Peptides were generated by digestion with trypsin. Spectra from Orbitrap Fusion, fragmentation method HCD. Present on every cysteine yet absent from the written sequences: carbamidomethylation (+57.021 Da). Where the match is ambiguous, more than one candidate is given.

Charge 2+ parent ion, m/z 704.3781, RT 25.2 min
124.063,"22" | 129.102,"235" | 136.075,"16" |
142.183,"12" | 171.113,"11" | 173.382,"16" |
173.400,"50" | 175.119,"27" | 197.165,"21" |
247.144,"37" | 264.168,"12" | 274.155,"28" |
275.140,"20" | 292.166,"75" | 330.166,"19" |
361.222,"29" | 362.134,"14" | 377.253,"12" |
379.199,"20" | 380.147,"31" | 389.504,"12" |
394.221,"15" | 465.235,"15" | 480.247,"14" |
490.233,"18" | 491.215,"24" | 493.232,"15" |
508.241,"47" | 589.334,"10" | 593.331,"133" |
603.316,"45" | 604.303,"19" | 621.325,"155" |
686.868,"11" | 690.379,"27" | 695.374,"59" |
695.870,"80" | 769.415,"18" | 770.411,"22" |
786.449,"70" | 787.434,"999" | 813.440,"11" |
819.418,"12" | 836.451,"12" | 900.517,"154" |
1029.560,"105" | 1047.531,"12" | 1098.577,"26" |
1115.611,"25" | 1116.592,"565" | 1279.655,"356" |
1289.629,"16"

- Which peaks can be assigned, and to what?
  175.119 (y1); 361.222 (y3); 589.334 (y5); 690.379 (y6); 787.434 (y7); 394.221 (y7++); 900.517 (y8); 1029.560 (y9); 1116.592 (y10); 1279.655 (y11); 292.166 (b2); 379.199 (b3); 508.241 (b4); 621.325 (b5); 1047.531 (b9); 769.415 (y7-H2O); 770.411 (y7-NH3); 1098.577 (y10-H2O); 274.155 (b2-H2O); 275.140 (b2-NH3); 490.233 (b4-H2O); 491.215 (b4-NH3); 603.316 (b5-H2O); 604.303 (b5-NH3); 264.168 (a2); 480.247 (a4); 593.331 (a5); 695.374 (precursor-H2O++); 695.870 (precursor-NH3++); 330.166 (int. SEI); 362.134 (int. YSE-H2O); 380.147 (int. YSE); 493.232 (int. YSEI); 136.075 (Y immonium)

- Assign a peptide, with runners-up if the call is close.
  KYSEIPTVQ[Deamidated]SVR (prob. 98%)

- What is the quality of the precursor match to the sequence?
  The error is +0.8 ppm, given a calculated m/z of 704.3775.

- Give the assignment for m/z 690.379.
  It is y6 at m/z 690.379: the last 6 residues (TVQSVR), charge 1+.

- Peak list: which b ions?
  b2, b3, b4, b5 and b9.

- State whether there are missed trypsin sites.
  Yes, 1; the enzyme did not cut after K1.